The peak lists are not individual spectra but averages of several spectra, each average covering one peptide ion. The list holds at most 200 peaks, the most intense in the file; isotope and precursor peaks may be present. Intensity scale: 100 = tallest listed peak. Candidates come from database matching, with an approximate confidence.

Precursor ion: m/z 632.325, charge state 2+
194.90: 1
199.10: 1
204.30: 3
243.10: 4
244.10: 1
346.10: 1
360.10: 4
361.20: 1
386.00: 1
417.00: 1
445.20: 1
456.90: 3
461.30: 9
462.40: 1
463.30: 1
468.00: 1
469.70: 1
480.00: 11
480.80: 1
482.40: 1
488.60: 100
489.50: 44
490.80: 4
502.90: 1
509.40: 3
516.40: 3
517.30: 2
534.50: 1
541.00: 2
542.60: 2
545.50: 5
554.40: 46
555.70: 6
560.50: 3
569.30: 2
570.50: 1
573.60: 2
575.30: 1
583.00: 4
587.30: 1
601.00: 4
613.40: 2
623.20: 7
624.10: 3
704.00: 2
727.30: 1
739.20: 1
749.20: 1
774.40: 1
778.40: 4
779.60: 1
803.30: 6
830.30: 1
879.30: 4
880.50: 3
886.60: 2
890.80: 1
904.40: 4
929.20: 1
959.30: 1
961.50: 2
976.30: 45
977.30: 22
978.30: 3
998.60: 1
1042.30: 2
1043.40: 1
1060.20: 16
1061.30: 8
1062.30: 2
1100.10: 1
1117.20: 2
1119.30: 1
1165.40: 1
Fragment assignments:
y_2 204.30
y_4 360.10
y_5 461.30
y_8 778.40
y_9 879.30
y_10 976.30
y_10++ 488.60
y_11++ 554.40
y_12++ 583.00
b_8 803.30
b_9 904.40
b_10 961.50
b_11 1060.20
y_7-H2O 613.40
y_10-H2O++ 480.00
precursor-H2O++ 623.20
y_4 13C 361.20
y_5 13C 462.40
y_8 13C 779.60
y_10 13C 977.30
b_11 13C 1061.30
Best hit: VGMPTM(ox)AVTGVGK (confidence 0.99)
PTMs: oxidation on M6
Explained intensity: 69%
Bonds covered: 9 of 12
Protein's organism: Escherichia coli
Order not fixed by the main ion series: M6-V8, G12-K13

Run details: Derived from Escherichia coli. Precursor fragmentation: CID. Expect fragment mass errors of up to 0.5 m/z.